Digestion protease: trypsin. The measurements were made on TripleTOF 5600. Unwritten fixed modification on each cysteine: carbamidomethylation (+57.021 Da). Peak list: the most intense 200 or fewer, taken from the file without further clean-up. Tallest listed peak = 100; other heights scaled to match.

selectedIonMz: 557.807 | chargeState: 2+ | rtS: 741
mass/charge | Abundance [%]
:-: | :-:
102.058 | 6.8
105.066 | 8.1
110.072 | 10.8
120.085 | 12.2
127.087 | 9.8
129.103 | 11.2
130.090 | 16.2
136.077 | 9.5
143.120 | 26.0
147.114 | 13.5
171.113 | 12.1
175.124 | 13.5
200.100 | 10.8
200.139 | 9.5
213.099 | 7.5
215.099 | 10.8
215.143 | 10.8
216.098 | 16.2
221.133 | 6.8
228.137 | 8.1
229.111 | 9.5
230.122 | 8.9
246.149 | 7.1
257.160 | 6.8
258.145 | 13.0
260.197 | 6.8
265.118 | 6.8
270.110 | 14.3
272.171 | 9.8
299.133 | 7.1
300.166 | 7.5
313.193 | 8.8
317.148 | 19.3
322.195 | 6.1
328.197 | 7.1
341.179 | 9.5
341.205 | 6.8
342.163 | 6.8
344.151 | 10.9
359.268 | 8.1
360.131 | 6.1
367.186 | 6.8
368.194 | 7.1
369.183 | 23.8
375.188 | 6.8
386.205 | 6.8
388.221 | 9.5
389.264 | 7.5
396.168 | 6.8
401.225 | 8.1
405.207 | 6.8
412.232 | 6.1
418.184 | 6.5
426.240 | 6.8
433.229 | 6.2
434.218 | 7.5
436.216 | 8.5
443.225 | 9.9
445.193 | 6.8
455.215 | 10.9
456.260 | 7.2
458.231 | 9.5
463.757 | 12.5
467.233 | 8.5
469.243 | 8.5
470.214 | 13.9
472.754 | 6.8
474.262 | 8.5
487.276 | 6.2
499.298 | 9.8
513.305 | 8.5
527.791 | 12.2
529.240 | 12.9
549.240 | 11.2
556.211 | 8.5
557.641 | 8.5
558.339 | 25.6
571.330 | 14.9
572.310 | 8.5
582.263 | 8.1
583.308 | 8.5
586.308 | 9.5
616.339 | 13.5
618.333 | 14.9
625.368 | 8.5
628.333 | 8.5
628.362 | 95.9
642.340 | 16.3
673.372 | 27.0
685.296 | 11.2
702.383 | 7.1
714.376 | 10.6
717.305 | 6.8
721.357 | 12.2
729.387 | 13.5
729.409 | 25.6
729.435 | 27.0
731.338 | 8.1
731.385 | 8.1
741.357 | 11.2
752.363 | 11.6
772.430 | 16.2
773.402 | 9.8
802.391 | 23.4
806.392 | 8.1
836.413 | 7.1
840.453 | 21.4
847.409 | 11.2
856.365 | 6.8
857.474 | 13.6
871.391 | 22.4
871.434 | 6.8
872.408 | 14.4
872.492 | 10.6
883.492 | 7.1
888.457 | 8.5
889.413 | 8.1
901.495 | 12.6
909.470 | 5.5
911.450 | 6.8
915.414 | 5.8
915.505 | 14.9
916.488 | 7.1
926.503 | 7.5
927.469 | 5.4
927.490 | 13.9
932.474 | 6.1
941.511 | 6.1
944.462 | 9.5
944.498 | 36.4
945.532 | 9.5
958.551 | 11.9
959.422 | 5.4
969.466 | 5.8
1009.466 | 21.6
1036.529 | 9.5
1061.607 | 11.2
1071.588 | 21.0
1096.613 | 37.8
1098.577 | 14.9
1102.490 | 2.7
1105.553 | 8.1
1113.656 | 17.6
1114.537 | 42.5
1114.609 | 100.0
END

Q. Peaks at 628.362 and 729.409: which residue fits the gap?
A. The difference is 101.047, which corresponds to threonine (T), residue mass 101.048.

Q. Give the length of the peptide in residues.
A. Peptide length = 11 residues.

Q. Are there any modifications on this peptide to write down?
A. Negative.

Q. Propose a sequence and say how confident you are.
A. GISQTPGDVIK (prob. 0.99)

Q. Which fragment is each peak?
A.
| m/z | ion |
|---|---|
| 1114.609 | precursor |
| 628.362 | y6 |
| 944.498 | y9 |
| 143.120 | a2 |
| 729.409 | y7 |
| 369.183 | b4-NH3 |
| 840.453 | y8-NH3 |
| 317.148 | int(SQT) |
| 270.110 | int(PGD) |
| 927.490 | y9-NH3 |
| 857.474 | y8 |
| 147.114 | y1 |
| 258.145 | b3 |
| 463.757 | y9-H2O++ |
| 171.113 | b2 |
| 129.103 | y1-H2O |
| 469.243 | b5-H2O |
| 513.305 | y5-H2O |
| 359.268 | y3 |
| 926.503 | y9-H2O |
| 299.133 | int(SQT-H2O) |
| 368.194 | b4-H2O |
| 257.160 | y5-H2O++ |
| 260.197 | y2 |
| 386.205 | b4 |
| 472.754 | y9++ |

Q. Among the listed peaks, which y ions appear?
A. y1, y2, y3, y6, y7, y8 and y9.

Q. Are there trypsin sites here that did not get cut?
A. No.

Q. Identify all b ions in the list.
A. b2, b3 and b4.